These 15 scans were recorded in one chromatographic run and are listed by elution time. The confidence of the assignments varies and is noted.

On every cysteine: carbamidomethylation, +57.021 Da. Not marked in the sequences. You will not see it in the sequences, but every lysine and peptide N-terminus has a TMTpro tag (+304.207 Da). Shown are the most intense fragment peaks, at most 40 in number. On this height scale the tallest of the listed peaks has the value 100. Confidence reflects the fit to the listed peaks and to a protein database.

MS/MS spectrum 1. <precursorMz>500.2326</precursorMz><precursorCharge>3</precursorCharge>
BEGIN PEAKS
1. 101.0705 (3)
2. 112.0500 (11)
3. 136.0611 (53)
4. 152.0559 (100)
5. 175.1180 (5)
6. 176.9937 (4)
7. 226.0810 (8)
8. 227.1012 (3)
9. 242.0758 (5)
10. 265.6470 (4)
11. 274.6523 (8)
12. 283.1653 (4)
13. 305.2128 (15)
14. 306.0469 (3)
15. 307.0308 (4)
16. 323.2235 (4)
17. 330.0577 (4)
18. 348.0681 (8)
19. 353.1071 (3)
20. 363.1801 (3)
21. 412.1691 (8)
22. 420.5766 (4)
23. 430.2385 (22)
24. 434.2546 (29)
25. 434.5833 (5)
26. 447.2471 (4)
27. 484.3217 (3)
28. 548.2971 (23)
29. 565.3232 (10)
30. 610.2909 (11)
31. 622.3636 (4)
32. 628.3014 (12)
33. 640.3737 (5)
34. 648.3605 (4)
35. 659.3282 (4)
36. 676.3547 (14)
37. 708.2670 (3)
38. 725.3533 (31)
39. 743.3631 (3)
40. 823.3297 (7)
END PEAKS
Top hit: ENQPES(+79.97)PSAR (confidence 95%)
Fragment ions:
101.0705	immonium Q
175.1180	y1+
305.2128	cleaved tag
363.1801	y7-H3PO4++
412.1691	y7++
430.2385	y4+
434.2546	b1+
548.2971	b2+
628.3014	y6-H3PO4+
648.3605	a3+
659.3282	b3-NH3+
676.3547	b3+
708.2670	y6-H2O+
725.3533	y7-H3PO4+
823.3297	y7+

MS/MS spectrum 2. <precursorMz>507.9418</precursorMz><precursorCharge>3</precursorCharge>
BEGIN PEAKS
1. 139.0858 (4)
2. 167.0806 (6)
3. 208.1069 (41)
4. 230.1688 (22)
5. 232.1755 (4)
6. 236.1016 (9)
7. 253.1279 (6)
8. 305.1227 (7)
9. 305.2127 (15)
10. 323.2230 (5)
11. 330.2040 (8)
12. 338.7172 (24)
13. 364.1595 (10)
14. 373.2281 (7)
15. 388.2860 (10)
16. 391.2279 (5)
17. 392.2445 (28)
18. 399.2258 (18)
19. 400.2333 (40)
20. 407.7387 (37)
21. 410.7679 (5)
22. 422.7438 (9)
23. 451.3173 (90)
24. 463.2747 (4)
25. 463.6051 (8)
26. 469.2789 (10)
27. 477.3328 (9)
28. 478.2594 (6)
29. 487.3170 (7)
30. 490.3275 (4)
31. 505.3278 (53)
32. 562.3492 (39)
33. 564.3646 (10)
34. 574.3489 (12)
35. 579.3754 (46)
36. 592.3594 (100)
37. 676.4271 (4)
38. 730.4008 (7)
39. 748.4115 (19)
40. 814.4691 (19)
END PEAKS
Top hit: SISSS(+79.97)PQK (confidence 90%); alternatively SISS(+79.97)SPQK (confidence 5%)
Fragment ions (best match):
305.2127	cleaved tag
330.2040	y3-NH3++
338.7172	y3++
373.2281	y4-H3PO4++
392.2445	b1+
451.3173	y1+
477.3328	a2+
487.3170	b2-H2O+
505.3278	b2+
562.3492	y2-NH3+
564.3646	a3+
574.3489	b3-H2O+
579.3754	y2+
592.3594	b3+
676.4271	y3+
748.4115	b5-H3PO4+

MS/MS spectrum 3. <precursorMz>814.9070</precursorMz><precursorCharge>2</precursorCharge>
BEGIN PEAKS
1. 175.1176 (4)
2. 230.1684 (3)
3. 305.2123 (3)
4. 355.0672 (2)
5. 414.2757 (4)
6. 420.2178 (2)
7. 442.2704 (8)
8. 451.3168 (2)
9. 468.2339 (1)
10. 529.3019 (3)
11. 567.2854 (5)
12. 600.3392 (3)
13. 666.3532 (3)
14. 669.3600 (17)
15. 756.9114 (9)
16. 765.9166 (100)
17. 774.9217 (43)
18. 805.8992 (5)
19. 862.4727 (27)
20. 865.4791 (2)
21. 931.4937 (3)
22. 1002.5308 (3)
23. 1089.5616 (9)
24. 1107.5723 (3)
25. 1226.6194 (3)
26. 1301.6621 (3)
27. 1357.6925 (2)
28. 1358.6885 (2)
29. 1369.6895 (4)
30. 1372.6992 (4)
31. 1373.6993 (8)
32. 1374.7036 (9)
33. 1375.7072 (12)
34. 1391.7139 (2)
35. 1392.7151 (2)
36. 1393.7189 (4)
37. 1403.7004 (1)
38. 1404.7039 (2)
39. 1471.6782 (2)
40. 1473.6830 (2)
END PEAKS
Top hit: HSAS(+79.97)PVVFSSAR (confidence 99%)
Fragment ions:
175.1176	y1+
305.2123	cleaved tag
414.2757	a1+
420.2178	y4+
442.2704	b1+
529.3019	b2+
567.2854	y5+
600.3392	b3+
666.3532	y6+
669.3600	b4-H3PO4+
765.9166	parent-H3PO4++
805.8992	parent-H2O++
862.4727	y8+
865.4791	b6-H3PO4+
931.4937	y9-H3PO4+
1002.5308	y10-H3PO4+
1089.5616	y11-H3PO4+

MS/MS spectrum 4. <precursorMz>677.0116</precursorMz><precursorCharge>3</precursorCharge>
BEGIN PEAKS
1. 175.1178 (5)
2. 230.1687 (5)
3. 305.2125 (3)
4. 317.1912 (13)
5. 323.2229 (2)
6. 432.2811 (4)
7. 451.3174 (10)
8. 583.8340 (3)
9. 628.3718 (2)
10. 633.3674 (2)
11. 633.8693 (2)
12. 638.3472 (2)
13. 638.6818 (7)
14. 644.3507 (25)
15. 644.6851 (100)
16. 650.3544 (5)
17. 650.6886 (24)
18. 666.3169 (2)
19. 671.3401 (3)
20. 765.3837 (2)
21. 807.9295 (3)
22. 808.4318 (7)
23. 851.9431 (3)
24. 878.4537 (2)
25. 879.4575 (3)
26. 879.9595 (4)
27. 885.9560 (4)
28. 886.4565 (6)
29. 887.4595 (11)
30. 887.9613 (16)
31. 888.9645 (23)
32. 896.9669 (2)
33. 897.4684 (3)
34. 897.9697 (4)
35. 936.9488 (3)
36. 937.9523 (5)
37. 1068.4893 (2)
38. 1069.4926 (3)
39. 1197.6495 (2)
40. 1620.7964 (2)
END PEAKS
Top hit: KGS(+79.97)SSEVFSDAAR (confidence 90%)
Fragment ions:
175.1178	y1+
305.2125	cleaved tag
317.1912	y3+
432.2811	b3-H3PO4++
583.8340	b6-H3PO4++
633.3674	b7-H3PO4++
633.8693	b7-H3PO4++ iso1
644.3507	parent-H3PO4+++
666.3169	y6+
671.3401	parent-NH3+++
765.3837	y7+
807.9295	b10-H3PO4++
1068.4893	y10+

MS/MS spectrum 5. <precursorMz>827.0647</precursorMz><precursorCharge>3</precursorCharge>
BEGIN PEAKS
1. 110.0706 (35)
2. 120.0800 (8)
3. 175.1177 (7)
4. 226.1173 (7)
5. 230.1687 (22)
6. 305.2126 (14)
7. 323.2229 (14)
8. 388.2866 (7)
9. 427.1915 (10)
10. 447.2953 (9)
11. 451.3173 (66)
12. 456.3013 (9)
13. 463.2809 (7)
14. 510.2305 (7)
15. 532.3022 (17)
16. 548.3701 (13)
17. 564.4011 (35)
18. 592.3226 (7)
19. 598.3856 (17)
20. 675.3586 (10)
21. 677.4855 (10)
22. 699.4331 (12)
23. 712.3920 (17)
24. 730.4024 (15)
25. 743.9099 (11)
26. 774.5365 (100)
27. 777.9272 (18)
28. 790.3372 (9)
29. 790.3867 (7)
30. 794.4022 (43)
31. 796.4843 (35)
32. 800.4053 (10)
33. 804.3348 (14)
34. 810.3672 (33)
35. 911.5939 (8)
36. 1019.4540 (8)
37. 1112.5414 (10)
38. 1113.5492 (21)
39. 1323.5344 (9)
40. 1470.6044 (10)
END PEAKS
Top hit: GTET(+79.97)DNDSGCFHPILK (confidence 95%)
Fragment ions:
110.0706	immonium H
120.0800	immonium F
305.2126	cleaved tag
451.3173	y1+
456.3013	y5++
463.2809	b2+
564.4011	y2+
592.3226	b3+
675.3586	b4-H3PO4+
677.4855	y3+
774.5365	y4+
790.3867	b5-H3PO4+
794.4022	parent-H3PO4+++
804.3348	b12-H3PO4++
911.5939	y5+
1019.4540	b7-H3PO4+
1323.5344	b10-H3PO4+
1470.6044	b11-H3PO4+

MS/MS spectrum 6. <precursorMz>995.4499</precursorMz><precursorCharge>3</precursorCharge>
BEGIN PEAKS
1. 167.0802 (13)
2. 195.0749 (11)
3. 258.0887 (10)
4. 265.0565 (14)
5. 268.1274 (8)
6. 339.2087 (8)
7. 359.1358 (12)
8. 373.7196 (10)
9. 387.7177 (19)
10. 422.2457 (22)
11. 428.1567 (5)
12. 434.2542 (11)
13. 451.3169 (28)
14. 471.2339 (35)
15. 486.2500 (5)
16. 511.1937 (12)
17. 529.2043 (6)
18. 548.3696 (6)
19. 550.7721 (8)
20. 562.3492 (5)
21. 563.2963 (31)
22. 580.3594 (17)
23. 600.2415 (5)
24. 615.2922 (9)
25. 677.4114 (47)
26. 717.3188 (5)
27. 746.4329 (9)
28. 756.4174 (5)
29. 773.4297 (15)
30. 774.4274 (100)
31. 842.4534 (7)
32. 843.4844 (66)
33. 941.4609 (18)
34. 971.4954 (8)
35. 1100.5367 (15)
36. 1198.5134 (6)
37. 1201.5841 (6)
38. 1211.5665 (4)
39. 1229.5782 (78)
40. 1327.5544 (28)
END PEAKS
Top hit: EEPLS(+79.97)EEEPCTSTAVPS(+79.97)PEK (confidence 98%)
Fragment ions:
258.0887	PC internal
265.0565	PS(+79.97) internal
339.2087	y3++
359.1358	PCT internal
373.7196	y4-H3PO4++
422.2457	y5-H3PO4++
434.2542	b1+
451.3169	y1+
471.2339	y5++
562.3492	y2-H2O+
563.2963	b2+
580.3594	y2+
677.4114	y3+
746.4329	y4-H3PO4+
773.4297	b4+
842.4534	b5-H3PO4+
843.4844	y5-H3PO4+
941.4609	y5+
971.4954	b6-H3PO4+
1100.5367	b7-H3PO4+
1198.5134	b7+
1229.5782	b8-H3PO4+
1327.5544	b8+

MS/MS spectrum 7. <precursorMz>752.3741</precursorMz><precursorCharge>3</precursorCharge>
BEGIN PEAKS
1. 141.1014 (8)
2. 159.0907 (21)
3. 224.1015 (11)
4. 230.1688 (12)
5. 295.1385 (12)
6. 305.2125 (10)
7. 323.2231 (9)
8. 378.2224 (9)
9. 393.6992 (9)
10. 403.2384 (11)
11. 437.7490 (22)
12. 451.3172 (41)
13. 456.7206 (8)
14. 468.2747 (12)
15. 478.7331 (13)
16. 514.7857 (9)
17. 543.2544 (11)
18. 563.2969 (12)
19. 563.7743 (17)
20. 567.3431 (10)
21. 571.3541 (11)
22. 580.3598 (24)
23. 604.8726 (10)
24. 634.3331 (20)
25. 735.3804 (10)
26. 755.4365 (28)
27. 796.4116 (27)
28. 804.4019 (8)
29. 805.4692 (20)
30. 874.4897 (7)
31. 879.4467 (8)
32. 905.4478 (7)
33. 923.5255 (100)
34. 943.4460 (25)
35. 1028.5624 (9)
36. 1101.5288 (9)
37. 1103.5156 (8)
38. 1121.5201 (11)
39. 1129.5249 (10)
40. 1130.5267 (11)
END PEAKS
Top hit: EEATS(+79.97)TSEIPAPSPIVSR (confidence 50%); alternatively EEATSTS(+79.97)EIPAPSPIVSR (confidence 30%); alternatively EEATST(+79.97)SEIPAPSPIVSR (confidence 15%)
Fragment ions (best match):
305.2125	cleaved tag
378.2224	y7++
563.2969	b2+
571.3541	y5+
634.3331	b3+
735.3804	b4+
755.4365	y7+
804.4019	b5-H3PO4+
905.4478	b6-H3PO4+
923.5255	y9+
1121.5201	b8-H3PO4+

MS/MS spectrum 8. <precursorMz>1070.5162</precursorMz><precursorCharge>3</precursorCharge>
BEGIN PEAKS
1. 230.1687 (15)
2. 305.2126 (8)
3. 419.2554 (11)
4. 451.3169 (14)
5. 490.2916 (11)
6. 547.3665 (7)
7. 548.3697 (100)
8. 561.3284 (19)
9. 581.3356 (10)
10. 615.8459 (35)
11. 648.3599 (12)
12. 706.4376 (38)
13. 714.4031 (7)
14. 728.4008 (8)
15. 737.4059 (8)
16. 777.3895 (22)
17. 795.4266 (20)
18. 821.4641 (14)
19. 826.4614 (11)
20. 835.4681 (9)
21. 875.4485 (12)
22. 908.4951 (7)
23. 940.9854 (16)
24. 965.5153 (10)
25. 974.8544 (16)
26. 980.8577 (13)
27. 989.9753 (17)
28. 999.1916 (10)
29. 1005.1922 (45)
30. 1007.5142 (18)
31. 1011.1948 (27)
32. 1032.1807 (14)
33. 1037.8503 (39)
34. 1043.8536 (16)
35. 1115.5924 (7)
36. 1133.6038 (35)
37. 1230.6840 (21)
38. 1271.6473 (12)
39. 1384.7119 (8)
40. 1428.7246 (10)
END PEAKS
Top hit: NAASFPLRS(+79.97)PQPVCS(+79.97)PAGSDGTPK (confidence 99%)
Fragment ions:
305.2126	cleaved tag
419.2554	b1+
451.3169	y1+
490.2916	b2+
548.3697	y2+
561.3284	b3+
581.3356	b8++
615.8459	b9-H3PO4++
648.3599	b4+
706.4376	y4+
728.4008	b11-H3PO4++
777.3895	b11++
795.4266	b5+
821.4641	y5+
826.4614	b13-H3PO4++
875.4485	b13++
908.4951	y6+
965.5153	y7+
989.9753	b15-H3PO4++
1037.8503	parent-H3PO4+++
1115.5924	y9-H2O+
1133.6038	y9+
1230.6840	b9-H3PO4+

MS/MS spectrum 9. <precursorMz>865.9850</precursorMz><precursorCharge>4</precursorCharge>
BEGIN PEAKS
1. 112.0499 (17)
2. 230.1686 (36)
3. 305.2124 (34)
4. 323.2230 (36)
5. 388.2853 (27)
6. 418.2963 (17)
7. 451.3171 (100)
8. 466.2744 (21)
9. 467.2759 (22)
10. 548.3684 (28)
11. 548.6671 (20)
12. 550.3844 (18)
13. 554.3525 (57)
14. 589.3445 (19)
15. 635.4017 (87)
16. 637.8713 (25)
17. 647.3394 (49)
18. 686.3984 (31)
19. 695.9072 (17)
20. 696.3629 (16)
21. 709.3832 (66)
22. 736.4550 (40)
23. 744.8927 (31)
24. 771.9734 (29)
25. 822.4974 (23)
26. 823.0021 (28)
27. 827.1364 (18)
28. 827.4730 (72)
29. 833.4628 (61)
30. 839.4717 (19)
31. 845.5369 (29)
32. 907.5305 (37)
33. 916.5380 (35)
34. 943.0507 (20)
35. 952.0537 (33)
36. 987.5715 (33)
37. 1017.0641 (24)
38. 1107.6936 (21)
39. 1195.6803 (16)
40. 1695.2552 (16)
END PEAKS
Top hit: LQEKPPAVATSTAAPPPPSS(+79.97)PLPSK (confidence 85%); alternatively LQEKPPAVATSTAAPPPPS(+79.97)SPLPSK (confidence 15%)
Fragment ions (best match):
305.2124	cleaved tag
418.2963	b1+
451.3171	y1+
554.3525	b4++
635.4017	y3+
647.3394	y9++
736.4550	b8++
771.9734	b9++
822.4974	b10++
823.0021	b10++ iso1
845.5369	y5+
907.5305	b12-H2O++
916.5380	b12++
943.0507	b13-H2O++
952.0537	b13++
987.5715	b14++
1107.6936	b4+

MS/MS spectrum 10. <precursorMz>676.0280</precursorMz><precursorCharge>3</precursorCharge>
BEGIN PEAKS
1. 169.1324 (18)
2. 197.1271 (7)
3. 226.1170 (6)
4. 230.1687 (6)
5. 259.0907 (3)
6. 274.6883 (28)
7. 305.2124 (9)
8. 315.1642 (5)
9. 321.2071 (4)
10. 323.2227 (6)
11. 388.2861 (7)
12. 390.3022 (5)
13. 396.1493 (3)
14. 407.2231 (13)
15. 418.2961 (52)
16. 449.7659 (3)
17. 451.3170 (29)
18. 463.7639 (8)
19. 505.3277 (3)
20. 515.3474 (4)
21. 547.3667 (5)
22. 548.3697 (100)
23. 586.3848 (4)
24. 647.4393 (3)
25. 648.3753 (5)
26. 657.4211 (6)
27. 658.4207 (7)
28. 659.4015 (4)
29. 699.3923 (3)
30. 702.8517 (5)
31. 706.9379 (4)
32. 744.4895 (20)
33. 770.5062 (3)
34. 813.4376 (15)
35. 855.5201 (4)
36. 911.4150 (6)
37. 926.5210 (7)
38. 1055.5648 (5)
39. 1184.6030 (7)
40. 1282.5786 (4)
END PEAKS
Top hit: IPS(+79.97)DNLEEPVPK (confidence 95%)
Fragment ions:
169.1324	PV-CO internal
197.1271	PV internal
259.0907	EE internal
274.6883	y2++
305.2124	cleaved tag
390.3022	a1+
418.2961	b1+
451.3170	y1+
515.3474	b2+
548.3697	y2+
647.4393	y3+
699.3923	b4-H3PO4+
744.4895	y4+
813.4376	b5-H3PO4+
855.5201	y5-H2O+
911.4150	b5+
926.5210	b6-H3PO4+
1055.5648	b7-H3PO4+
1184.6030	b8-H3PO4+
1282.5786	b8+

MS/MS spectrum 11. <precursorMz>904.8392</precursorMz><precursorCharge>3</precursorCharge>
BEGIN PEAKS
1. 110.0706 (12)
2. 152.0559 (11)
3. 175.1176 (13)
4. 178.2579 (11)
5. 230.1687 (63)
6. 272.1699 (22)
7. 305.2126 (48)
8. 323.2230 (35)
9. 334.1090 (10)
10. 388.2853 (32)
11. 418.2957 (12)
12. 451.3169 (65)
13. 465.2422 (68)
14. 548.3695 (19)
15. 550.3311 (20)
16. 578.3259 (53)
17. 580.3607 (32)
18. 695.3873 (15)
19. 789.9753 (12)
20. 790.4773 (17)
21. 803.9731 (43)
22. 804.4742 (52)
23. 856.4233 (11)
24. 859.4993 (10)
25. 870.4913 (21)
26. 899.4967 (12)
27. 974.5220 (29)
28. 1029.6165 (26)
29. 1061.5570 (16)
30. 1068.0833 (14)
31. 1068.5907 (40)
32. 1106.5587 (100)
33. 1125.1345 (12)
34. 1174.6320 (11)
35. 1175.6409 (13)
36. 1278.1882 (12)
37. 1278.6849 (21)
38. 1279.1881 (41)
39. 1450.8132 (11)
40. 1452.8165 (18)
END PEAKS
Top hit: CIPALDSLKPANEDQ(+0.98)K (confidence 99%)
Fragment ions:
305.2126	cleaved tag
451.3169	y1+
465.2422	b1+
550.3311	a2+
578.3259	b2+
580.3607	y2+
695.3873	y3+
803.9731	b9++
804.4742	b9++ iso1
859.4993	b5+
974.5220	b6+
1061.5570	b7+
1068.0833	y14++
1106.5587	y7+
1174.6320	b8+
1175.6409	b8+ iso1

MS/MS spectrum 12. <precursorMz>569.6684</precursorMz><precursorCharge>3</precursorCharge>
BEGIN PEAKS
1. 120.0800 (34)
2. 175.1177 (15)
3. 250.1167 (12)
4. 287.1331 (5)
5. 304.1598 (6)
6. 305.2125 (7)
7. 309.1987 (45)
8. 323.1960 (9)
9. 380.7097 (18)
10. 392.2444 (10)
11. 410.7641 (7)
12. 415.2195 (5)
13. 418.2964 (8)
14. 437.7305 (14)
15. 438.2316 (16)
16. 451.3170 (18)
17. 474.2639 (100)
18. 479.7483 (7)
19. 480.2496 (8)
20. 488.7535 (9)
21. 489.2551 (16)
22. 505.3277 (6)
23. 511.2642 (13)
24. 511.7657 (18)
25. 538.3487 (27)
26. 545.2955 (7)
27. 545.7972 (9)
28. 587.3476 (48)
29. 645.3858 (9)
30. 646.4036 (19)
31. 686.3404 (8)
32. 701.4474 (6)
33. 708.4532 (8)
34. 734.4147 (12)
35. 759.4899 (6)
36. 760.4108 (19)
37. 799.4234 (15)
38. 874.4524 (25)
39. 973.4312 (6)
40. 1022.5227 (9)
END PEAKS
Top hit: ST(+79.97)IIISGISK (confidence 85%); alternatively something else (confidence 15%)
Fragment ions:
305.2125	cleaved tag
392.2444	b1+
451.3170	y1+
538.3487	y2+
686.3404	b3+
701.4474	b4-H3PO4+
708.4532	y4+
799.4234	b4+

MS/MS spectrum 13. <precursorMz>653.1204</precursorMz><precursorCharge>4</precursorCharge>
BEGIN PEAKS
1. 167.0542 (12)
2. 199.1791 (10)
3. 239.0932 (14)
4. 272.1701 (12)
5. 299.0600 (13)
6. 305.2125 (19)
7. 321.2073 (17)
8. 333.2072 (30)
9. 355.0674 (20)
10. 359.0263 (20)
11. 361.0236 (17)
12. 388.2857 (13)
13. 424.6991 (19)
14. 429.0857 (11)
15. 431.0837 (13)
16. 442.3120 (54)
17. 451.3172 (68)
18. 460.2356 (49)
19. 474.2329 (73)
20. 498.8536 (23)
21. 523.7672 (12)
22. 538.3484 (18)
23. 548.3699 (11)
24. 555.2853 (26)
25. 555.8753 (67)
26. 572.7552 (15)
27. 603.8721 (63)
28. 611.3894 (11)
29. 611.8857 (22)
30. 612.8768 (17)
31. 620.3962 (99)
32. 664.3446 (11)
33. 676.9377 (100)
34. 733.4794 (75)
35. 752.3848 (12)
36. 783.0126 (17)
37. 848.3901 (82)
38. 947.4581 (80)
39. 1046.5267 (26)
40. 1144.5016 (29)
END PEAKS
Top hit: EETDS(+79.97)VVLIENLKK (confidence 95%)
Fragment ions:
305.2125	cleaved tag
442.3120	y2++
451.3172	y1+
498.8536	y3++
555.8753	y4++
611.3894	y5-H2O++
611.8857	y5-NH3++
620.3962	y5++
664.3446	b3+
676.9377	y6++
733.4794	y7++
783.0126	y8++
848.3901	b5-H3PO4+
947.4581	b6-H3PO4+
1046.5267	b7-H3PO4+
1144.5016	b7+

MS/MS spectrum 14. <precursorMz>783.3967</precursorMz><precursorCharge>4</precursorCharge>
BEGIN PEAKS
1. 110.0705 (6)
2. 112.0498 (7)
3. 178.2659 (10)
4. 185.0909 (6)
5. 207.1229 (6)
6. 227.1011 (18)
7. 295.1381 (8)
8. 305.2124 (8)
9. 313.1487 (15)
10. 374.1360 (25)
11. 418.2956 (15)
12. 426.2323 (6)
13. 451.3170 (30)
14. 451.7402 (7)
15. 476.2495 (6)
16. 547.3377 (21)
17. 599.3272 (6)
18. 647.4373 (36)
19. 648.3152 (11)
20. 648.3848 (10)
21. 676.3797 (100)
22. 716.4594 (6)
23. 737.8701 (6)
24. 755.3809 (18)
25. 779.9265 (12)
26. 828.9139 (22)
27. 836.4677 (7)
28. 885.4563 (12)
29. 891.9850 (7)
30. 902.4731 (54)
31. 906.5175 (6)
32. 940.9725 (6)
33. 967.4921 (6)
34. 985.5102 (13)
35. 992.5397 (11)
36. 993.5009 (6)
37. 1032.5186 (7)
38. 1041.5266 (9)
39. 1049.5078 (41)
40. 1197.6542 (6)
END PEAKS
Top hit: LEEPEM(+15.99)PSQLFTLGASEHS(+79.97)PVK (confidence 98%)
Fragment ions:
110.0705	immonium H
185.0909	PS internal
227.1011	EP internal
295.1381	PSQ-H2O internal
305.2124	cleaved tag
313.1487	PSQ internal
374.1360	PEM(+15.99) internal
418.2956	b1+
426.2323	PSQL internal
451.3170	y1+
476.2495	y5++
547.3377	b2+
599.3272	y9-H3PO4++
647.4373	y3+
648.3152	y9++
648.3848	a3+
676.3797	b3+
716.4594	y4-H3PO4+
755.3809	y11++
779.9265	y12-H3PO4++
828.9139	y12++
836.4677	y13-H3PO4++
885.4563	y13++
902.4731	b5+
940.9725	y14-NH3++
985.5102	b6-CH4SO+
992.5397	y16-H3PO4++
1032.5186	y16-H2O++
1041.5266	y16++
1049.5078	b6+
1197.6542	y9-H3PO4+

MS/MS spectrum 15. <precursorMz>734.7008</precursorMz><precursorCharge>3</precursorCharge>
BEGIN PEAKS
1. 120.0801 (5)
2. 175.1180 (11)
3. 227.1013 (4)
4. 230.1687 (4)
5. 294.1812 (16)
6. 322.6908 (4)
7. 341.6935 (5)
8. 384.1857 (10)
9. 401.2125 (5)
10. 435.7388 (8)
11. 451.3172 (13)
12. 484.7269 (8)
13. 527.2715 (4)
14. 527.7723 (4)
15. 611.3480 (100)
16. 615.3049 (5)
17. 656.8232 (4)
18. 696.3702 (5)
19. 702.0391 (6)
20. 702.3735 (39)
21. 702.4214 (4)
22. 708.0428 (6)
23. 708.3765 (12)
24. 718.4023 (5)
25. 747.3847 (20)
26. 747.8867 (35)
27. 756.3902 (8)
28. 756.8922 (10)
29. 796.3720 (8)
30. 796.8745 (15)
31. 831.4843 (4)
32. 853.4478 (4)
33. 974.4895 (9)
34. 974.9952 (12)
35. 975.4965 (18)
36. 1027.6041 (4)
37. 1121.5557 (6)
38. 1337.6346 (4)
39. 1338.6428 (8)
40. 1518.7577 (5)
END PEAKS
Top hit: RGS(+79.97)GPEIFTFDPLPER (confidence 98%)
Fragment ions:
120.0801	immonium F
175.1180	y1+
227.1013	PE internal
294.1812	b3-H3PO4++
322.6908	b4-H3PO4++
384.1857	y3-NH3+
401.2125	y3+
435.7388	b6-H3PO4++
484.7269	b6++
611.3480	y5+
702.0391	parent-H3PO4+++
747.3847	b11-H3PO4++
747.8867	b11-H3PO4++ iso1
796.3720	b11++
796.8745	b11++ iso1
974.4895	y8+
1121.5557	y9+

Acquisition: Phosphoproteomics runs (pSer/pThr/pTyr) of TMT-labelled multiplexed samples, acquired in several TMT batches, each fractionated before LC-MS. Conditions of this sample: fraction: 1. Protein cleavage by trypsin. The spectra were recorded with HCD fragmentation.